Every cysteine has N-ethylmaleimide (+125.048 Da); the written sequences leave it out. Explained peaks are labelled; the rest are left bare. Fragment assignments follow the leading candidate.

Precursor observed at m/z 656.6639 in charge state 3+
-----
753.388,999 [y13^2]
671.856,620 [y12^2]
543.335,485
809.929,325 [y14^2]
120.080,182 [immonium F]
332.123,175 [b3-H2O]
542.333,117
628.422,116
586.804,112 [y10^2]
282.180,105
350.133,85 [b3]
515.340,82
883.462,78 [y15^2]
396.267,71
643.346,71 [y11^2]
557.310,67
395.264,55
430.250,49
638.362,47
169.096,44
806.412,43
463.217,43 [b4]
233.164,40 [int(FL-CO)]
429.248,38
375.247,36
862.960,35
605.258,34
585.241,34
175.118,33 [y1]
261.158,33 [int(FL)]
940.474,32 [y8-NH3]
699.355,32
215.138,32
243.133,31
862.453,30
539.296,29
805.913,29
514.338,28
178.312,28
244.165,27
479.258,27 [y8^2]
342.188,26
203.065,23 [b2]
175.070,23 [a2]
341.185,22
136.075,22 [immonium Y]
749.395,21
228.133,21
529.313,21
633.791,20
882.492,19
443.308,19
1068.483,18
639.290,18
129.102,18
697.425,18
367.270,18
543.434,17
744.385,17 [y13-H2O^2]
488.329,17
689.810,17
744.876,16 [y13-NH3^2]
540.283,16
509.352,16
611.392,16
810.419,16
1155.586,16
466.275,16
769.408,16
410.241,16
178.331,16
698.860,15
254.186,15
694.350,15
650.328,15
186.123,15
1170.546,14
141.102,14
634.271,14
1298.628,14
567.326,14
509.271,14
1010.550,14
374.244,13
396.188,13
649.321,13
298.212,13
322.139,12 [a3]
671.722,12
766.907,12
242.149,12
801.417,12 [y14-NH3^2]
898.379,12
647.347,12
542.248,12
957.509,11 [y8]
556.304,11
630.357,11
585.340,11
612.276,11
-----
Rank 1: DSFLYGLSQPTEEGIRR (99%)
Molecular formula: C86H134N24O29
Calculated monoisotopic mass: 1966.9749 Da
Intensity explained: 54%
Bond coverage: 8 of 16
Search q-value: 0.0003
Neutral mass: 1966.970 Da

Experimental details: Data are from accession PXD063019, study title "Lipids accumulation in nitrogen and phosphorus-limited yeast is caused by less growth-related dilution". The study covers Yarrowia lipolytica and Rhodotorula toruloides. Sample conditions: strain: IFO0880; material: cells; method: label-free data-dependent acquisition, Orbitrap Fusion Lumos. Enzymatic digestion was performed using trypsin. Fragmentation used: HCD.